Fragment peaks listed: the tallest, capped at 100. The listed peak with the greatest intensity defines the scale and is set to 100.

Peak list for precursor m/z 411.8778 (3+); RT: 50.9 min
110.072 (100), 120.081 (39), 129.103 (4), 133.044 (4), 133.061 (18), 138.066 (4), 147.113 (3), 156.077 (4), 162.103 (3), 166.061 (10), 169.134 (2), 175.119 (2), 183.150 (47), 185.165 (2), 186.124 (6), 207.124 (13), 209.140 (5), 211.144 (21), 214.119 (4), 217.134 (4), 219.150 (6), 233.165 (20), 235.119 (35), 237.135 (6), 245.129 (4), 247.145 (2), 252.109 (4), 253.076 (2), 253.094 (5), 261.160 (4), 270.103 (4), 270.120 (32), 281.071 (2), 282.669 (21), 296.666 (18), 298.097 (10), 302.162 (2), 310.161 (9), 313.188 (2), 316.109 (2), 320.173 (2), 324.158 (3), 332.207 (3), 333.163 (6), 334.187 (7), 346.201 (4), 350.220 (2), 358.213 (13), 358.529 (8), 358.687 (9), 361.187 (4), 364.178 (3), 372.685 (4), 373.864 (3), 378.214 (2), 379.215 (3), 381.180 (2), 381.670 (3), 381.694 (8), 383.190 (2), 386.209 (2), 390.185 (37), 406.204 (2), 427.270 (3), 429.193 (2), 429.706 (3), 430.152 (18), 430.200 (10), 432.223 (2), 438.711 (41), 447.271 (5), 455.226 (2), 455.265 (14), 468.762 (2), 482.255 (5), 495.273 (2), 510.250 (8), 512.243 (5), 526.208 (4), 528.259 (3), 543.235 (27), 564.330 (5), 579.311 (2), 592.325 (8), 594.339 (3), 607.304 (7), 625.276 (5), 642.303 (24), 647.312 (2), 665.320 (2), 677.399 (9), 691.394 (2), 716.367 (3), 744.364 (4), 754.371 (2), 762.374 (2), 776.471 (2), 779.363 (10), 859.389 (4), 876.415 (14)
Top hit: PLFPHVLC(cam)HN (0.99)
Mods: carbamidomethylation on C8; Calculated monoisotopic mass: 1232.6124 Da; Precursor mass error: -0.7 ppm; Explained intensity: 77%; Order not shown by the fragments: P1-L2
Matched peaks:
110.07 → Imm-H
120.08 → Imm-F
133.04 → Imm-C(cam)
133.06 → y1+
183.15 → a2+
207.12 → internal PH-CO
209.14 → internal HV-CO
211.14 → b2+
217.13 → internal FP-CO
233.17 → internal LF-CO
235.12 → internal PH
237.14 → internal HV
245.13 → internal FP
252.11 → y2-H2O+
253.09 → y2-NH3+
261.16 → internal LF
270.10 → internal C(cam)H-CO
270.12 → y2+
296.67 → b5++
298.10 → internal C(cam)H
334.19 → internal PHV
346.20 → b6++
350.22 → internal HVL
358.21 → b3+
381.67 → y6-NH3++
390.19 → y6++
406.20 → prec-NH3+++
427.27 → a4+
430.15 → y3+
430.20 → y7-NH3++
438.71 → y7++
447.27 → internal PHVL
455.27 → b4+
495.27 → internal LFPH
510.25 → internal HVLC(cam)
512.24 → y8++
526.21 → y4-NH3+
543.24 → y4+
564.33 → a5+
592.33 → b5+
607.30 → internal PHVLC(cam)
625.28 → y5-NH3+
642.30 → y5+
691.39 → b6+
744.36 → internal PHVLC(cam)H
779.36 → y6+
859.39 → y7-NH3+
876.42 → y7+

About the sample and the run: Species: Homo sapiens. For these spectra the fragmentation method was HCD.